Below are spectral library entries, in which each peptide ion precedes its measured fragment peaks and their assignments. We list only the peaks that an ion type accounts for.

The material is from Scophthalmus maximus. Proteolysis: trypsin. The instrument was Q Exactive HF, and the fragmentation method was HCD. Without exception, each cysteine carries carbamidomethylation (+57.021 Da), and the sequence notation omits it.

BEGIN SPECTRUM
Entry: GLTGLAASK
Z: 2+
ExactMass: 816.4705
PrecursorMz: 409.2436
MZ	Abund	label
129.102	6763	y1-H2O+
130.086	1067	y1-NH3+
143.118	10000	a2+
147.113	2146	y1+
171.113	2417	b2+
234.145	1315	y2+
305.183	1095	y3+
376.219	1902	y4+
400.238	2903	parent-H2O++
489.309	1028	y5+
546.324	3130	y6+
647.372	6938	y7+
END SPECTRUM
Estimated confidence: 0.99

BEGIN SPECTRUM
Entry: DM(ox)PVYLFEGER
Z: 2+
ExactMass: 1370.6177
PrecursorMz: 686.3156
MZ	Abund	label
136.075	744	immonium Y
175.119	756	y1+
199.071	467	b2-CH4SO+
263.069	2600	b2+
361.184	827	y3+
459.188	630	b4+
490.225	589	y4+
555.284	1991	y9++
637.291	1920	y5+
654.318	500	parent-CH4SO++
654.818	579	parent-CH4SO++ isotope
750.378	2388	y6+
913.441	6982	y7+
1012.510	1230	y8+
1109.562	10000	y9+
END SPECTRUM
Estimated confidence: 0.99